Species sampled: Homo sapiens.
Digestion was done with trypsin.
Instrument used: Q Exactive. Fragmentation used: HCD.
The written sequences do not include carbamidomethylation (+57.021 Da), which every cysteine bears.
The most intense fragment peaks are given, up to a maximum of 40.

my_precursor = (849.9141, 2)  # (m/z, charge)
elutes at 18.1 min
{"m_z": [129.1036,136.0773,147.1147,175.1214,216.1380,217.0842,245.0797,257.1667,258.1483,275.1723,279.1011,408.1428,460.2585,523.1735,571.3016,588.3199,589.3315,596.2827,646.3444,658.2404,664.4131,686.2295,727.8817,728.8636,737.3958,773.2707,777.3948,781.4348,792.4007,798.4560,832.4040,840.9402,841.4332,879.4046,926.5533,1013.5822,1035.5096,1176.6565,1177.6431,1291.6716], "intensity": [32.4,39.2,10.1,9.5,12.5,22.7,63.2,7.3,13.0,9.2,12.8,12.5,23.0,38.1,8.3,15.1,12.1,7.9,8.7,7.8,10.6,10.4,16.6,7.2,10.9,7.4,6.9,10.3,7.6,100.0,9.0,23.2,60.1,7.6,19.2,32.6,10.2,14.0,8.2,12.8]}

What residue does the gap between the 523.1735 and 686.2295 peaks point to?
Between the peaks lies a gap of 163.0560, matching tyrosine (Y), for which the residue mass is 163.0633.

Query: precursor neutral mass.
Neutral mass: 1697.814 Da; formula: (m/z − 1.00728) × 2.

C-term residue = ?
Lysine, i.e. K.

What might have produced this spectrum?
DEYDYSKPIQGQQK (confident, 99%)

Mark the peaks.
- 129.1036: y1-H2O
- 136.0773: imm. Y
- 147.1147: y1
- 216.1380: SK internal
- 217.0842: a2
- 245.0797: b2
- 258.1483: y2-NH3
- 275.1723: y2
- 279.1011: YD internal
- 408.1428: b3
- 460.2585: y4
- 523.1735: b4
- 571.3016: y5-NH3
- 588.3199: y5
- 646.3444: y11++
- 658.2404: a5
- 686.2295: b5
- 727.8817: y12++
- 773.2707: b6
- 781.4348: y7-NH3
- 792.4007: y13++
- 798.4560: y7
- 926.5533: y8
- 1013.5822: y9
- 1176.6565: y10
- 1291.6716: y11

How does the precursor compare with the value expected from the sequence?
Computed m/z 849.9021, giving +14.1 ppm error.

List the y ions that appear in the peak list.
y1, y2, y4, y5, y7, y8, y9, y10, y11, y12 and y13.